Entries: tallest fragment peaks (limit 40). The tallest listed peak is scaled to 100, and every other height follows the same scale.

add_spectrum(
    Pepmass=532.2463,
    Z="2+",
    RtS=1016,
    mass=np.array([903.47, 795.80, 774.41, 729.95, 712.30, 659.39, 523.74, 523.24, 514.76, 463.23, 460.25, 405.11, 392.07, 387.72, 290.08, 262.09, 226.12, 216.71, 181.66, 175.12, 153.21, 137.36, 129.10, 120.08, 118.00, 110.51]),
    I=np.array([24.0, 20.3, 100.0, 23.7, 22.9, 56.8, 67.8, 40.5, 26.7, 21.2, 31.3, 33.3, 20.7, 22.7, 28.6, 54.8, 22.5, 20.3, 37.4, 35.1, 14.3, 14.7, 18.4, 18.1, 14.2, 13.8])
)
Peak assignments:
175.12  y1
262.09  a2
290.08  b2
387.72  y7++
405.11  b3
460.25  y4
523.24  p-H2O++
523.74  p-NH3++
659.39  y6
774.41  y7
903.47  y8
ID: C(+57.02)EDKAEGVR, probability 99%
Molecular formula: C41H70N14O17S
Calculated mass: 1062.4764 Da
Share of listed intensity explained: 62%
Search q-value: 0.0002
Protein match: Molybdopterin synthase catalytic subunit 1 (moaE1, P9WJR3)
Taxon: Mycobacterium tuberculosis
Neutral mass: 1062.478 Da

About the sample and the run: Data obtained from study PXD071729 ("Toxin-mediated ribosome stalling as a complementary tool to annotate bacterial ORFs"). Species sampled: Mycobacterium tuberculosis H37Rv. Digestion of the proteins employed trypsin. Measurements were performed with Orbitrap Eclipse as the instrument.